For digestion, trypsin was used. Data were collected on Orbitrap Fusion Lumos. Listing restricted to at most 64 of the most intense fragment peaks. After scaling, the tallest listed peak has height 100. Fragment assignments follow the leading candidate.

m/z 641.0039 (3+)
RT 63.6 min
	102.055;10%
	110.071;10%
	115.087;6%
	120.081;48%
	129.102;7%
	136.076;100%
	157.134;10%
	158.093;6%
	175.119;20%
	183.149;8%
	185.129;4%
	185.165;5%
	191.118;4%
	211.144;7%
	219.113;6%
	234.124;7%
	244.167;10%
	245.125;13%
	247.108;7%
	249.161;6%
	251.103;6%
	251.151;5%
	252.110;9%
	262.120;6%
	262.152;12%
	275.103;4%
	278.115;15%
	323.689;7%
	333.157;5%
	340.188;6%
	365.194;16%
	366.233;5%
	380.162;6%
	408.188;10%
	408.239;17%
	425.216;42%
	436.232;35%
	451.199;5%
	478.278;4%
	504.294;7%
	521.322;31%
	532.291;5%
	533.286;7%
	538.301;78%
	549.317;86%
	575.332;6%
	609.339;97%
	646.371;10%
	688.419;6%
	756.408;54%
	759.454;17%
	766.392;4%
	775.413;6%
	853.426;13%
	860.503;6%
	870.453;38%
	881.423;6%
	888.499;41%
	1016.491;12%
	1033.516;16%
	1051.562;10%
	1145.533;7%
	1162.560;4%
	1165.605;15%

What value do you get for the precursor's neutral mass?
From (m/z − 1.00728) × 3 we get 1919.990 Da.

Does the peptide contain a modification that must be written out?
Modifications to report: none.

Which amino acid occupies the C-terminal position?
Arginine [R].

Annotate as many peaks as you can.
mz,ion
102.06,imm. E
110.07,imm. H
120.08,imm. F
136.08,imm. Y
157.13,a2
158.09,y1-NH3
175.12,y1
183.15,int LP-CO
185.13,b2
191.12,int FA-CO
211.14,int LP
219.11,int FA
234.12,int NF-CO
245.13,y2-NH3
251.10,int YS
251.15,int HL
252.11,int NH
262.12,int NF
262.15,y2
278.12,int YN
323.69,b6++
333.16,int NFA
340.19,int PLE
365.19,int LNH
408.19,y3-NH3
408.24,a4
425.22,y3
436.23,b4
478.28,int LNHL
521.32,a5
532.29,b5-NH3
538.30,y4
549.32,b5
609.34,y5
646.37,b6
756.41,y6
759.45,b7
853.43,y7-NH3
860.50,a8
870.45,y7
888.50,b8
1016.49,y8-NH3
1033.52,y8
1051.56,b9
1145.53,y9-NH3
1162.56,y9
1165.61,b10

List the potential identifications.
ALNHLPLEYNFALYSR
How sure: 99%
Other possibilities: n/a